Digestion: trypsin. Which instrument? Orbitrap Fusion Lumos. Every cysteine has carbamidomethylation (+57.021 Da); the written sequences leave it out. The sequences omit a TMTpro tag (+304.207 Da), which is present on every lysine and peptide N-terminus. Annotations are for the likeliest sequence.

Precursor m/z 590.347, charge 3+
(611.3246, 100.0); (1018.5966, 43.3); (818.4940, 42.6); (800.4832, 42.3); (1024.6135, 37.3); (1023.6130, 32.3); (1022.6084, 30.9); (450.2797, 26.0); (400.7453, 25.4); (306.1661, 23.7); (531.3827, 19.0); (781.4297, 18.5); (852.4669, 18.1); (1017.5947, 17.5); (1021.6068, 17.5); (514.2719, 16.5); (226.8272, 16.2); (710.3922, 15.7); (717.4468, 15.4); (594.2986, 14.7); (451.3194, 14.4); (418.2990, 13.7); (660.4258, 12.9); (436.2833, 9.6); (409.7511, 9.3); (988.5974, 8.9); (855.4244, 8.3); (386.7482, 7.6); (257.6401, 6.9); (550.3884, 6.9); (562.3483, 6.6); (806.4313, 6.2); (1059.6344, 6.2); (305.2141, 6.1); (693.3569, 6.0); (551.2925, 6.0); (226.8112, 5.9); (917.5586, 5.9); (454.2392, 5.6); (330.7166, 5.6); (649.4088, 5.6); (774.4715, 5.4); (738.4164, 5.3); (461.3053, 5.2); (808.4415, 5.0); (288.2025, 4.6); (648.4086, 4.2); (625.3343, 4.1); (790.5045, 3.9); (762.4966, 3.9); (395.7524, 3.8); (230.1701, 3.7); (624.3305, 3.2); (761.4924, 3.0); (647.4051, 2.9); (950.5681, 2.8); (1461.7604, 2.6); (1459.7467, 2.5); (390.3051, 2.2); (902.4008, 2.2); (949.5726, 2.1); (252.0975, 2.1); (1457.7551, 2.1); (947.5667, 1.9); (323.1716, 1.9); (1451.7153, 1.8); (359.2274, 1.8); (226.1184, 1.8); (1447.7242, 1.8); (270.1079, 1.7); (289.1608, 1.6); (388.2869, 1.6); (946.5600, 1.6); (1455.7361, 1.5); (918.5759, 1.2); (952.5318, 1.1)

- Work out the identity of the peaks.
  289.1608: y3 +GGR
514.2719: y5 +PQ
257.6401: y5++
611.3246: y6 +P
306.1661: y6++
710.3922: y7 +V
781.4297: y8 +A
852.4669: y9 +A
418.2990: b1 +L
531.3827: b2 +I
660.4258: b3 +E
717.4468: b4 +G
818.4940: b5 +T
917.5586: b6 +V
988.5974: b7 +A
1059.6344: b8 +A
594.2986: y6-NH3
800.4832: b5-H2O
390.3051: a1
226.1184: int(PQ)
323.1716: int(PPQ)
305.2141: intact tag

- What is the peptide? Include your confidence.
  LIEGTVAAVPPQGGR (99%)

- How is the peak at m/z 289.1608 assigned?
  m/z 289.1608 corresponds to y3, i.e. the last 3 residues (GGR), charge 1+.

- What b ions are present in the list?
  b1, b2, b3, b4, b5, b6, b7 and b8.

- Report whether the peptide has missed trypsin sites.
  No missed sites.